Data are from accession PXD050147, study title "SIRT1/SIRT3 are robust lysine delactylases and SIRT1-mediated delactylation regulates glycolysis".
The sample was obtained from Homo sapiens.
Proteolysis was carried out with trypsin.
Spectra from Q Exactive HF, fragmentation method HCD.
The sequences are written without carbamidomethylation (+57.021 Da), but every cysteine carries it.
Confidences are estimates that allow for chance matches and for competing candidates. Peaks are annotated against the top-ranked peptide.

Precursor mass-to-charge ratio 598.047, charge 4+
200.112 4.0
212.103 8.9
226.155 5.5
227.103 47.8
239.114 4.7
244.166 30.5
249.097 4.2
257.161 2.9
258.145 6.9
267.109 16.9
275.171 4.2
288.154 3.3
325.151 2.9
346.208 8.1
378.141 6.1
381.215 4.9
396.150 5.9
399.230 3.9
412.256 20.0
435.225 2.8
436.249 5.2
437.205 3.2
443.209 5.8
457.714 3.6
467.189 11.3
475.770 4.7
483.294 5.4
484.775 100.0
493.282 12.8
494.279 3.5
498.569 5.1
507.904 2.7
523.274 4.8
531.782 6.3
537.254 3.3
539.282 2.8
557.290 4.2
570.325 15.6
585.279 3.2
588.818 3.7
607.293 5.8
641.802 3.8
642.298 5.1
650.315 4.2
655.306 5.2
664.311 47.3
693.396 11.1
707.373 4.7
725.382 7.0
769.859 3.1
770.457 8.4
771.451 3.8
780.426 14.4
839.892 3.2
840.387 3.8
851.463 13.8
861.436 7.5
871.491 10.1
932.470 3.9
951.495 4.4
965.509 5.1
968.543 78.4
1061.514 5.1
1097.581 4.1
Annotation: a(2) at 239.114 | b(2)-H2O at 249.097 | y(2)-H2O at 257.161 | y(2)-NH3 at 258.145 | b(2) at 267.109 | y(2) at 275.171 | y(3) at 346.208 | b(3)-H2O at 378.141 | b(3) at 396.150 | int. SK[+72.0211]F at 435.225 | b(12)+++ at 443.209 | b(8)++ at 457.714 | b(4) at 467.189 | y(4) at 493.282 | y(9)-NH3++ at 523.274 | y(9)++ at 531.782 | b(15)+++ at 537.254 | b(11)++ at 607.293 | b(12)-H2O++ at 655.306 | b(12)++ at 664.311 | y(5) at 693.396 | b(14)++ at 769.859 | y(6) at 780.426 | b(16)-H2O++ at 839.892 | b(16)-NH3++ at 840.387 | y(7) at 851.463 | y(8) at 965.509
Candidate sequences:
1) HEEAPGHRPTTNPNASK[+72.0211]FAQK | 75%
Observed mass: 2388.159 Da